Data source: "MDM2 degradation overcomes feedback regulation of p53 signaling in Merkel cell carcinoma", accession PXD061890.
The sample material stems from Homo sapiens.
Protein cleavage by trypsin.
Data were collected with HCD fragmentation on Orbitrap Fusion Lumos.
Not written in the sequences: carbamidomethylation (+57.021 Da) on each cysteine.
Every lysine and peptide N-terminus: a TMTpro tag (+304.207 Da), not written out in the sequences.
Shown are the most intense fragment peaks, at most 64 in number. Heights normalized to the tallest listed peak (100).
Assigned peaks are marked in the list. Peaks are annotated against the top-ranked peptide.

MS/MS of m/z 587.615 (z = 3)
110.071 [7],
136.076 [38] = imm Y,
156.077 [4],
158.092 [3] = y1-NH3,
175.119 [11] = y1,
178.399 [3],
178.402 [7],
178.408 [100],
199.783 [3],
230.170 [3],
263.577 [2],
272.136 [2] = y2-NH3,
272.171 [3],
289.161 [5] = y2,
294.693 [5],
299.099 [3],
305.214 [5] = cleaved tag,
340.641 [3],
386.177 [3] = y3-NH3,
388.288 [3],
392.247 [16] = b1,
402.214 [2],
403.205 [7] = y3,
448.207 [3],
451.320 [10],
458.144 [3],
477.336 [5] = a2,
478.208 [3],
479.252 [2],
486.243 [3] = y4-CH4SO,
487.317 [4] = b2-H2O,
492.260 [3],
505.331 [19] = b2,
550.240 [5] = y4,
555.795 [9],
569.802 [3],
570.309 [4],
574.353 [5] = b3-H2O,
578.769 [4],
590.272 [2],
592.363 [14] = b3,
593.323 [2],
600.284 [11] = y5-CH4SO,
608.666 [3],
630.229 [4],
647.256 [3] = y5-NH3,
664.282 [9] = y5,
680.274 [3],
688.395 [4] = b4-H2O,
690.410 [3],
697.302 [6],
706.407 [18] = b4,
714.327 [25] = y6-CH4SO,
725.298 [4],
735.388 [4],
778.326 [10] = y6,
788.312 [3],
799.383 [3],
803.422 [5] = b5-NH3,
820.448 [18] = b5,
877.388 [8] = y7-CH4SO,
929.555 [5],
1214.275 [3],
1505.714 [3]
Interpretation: SLSNNYNNM[Oxidation]NNR
Assignment confidence: confident
Calculated mass: 1759.8232 Da; Intensity explained: 52%; Protein: Ubiquitin carboxyl-terminal hydrolase 15 (USP15, Q9Y4E8); Termini: one end was not made by the enzyme; Stretches of unproven order: none